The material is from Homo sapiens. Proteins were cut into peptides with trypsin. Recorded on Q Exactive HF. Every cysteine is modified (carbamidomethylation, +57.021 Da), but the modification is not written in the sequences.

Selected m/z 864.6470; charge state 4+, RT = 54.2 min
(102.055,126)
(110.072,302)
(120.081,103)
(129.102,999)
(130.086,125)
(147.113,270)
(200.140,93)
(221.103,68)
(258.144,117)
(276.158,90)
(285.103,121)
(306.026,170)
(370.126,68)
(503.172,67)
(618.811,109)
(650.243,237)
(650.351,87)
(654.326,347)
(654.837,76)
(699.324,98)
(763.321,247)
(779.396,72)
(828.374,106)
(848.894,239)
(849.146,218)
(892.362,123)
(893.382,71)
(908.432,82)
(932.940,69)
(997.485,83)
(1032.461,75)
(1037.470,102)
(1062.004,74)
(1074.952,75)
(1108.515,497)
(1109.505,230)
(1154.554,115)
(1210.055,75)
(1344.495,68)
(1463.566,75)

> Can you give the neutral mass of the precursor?
The m/z less the proton mass (1.00728), all multiplied by 4, is 3454.559 Da.

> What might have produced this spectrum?
HM[Oxidation]M[Oxidation]AFIEQEANEKAEEIDAKAEEEFNIEK [99%]

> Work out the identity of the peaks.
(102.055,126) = immonium E
(110.072,302) = immonium H
(120.081,103) = immonium F
(129.102,999) = y1-H2O
(130.086,125) = y1-NH3
(147.113,270) = y1
(200.140,93) = KA internal
(221.103,68) = b2-CH4SO
(258.144,117) = y2-H2O
(276.158,90) = y2
(285.103,121) = b2
(306.026,170) = ?
(370.126,68) = ?
(503.172,67) = b4
(618.811,109) = y10^2
(650.243,237) = b5
(650.351,87) = y5
(654.326,347) = y11^2
(654.837,76) = ?
(699.324,98) = b6-CH4SO
(763.321,247) = b6
(779.396,72) = y6
(828.374,106) = b7-CH4SO
(848.894,239) = ?
(849.146,218) = ?
(892.362,123) = b7
(893.382,71) = ?
(908.432,82) = y7
(932.940,69) = y16^2
(997.485,83) = ?
(1032.461,75) = ?
(1037.470,102) = y8
(1062.004,74) = ?
(1074.952,75) = b18^2
(1108.515,497) = y9
(1109.505,230) = ?
(1154.554,115) = ?
(1210.055,75) = b21^2
(1344.495,68) = ?
(1463.566,75) = b12

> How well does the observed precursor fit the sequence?
The theoretical m/z is 864.6459, which gives an error of +1.3 ppm.